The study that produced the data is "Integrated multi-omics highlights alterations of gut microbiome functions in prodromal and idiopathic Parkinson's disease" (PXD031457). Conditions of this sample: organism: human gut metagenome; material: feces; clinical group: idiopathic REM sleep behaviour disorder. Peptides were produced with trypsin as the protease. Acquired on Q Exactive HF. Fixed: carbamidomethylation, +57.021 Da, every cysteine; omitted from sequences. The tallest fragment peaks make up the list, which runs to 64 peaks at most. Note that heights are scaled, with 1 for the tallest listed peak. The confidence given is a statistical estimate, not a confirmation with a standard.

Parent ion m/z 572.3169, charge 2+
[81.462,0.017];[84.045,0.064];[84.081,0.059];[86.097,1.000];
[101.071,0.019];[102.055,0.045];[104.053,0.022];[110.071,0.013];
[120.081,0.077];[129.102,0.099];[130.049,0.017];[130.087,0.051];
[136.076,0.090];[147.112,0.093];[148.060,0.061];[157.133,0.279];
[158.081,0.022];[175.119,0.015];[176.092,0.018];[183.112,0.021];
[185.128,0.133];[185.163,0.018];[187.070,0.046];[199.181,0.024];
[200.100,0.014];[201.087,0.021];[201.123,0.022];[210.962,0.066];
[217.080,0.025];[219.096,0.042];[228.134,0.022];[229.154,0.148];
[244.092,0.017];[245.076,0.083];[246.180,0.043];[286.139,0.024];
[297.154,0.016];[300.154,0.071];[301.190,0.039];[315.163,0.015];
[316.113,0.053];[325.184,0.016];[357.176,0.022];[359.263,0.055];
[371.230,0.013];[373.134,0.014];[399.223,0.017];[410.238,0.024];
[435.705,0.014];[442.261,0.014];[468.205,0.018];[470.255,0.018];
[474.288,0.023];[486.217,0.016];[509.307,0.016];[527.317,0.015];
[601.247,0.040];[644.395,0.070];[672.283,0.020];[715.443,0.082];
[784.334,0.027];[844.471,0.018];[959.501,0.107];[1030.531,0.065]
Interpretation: IADEAGLDLVK - 99%
Theoretical neutral mass: 1142.6183 Da; Precursor mass error: +0.8 ppm; Matched intensity: 73%; Order not fixed by the main ion series: E4-A5, G6-L7
Peak labels:
immonium E-H2O 84.045
immonium K-NH3 84.081
immonium L/I 86.097
immonium E 102.055
y1-H2O 129.102
y1-NH3 130.087
y1 147.112
a2 157.133
b2 185.128
AD internal 187.070
EA internal 201.087
DE-CO internal 217.080
y2-NH3 229.154
DE internal 245.076
y2 246.180
GLD internal 286.139
b3 300.154
ADE internal 316.113
AGLD internal 357.176
y3 359.263
DEAG internal 373.134
GLDL internal 399.223
y4 474.288
y6 644.395
y8 844.471
y9 959.501
y10 1030.531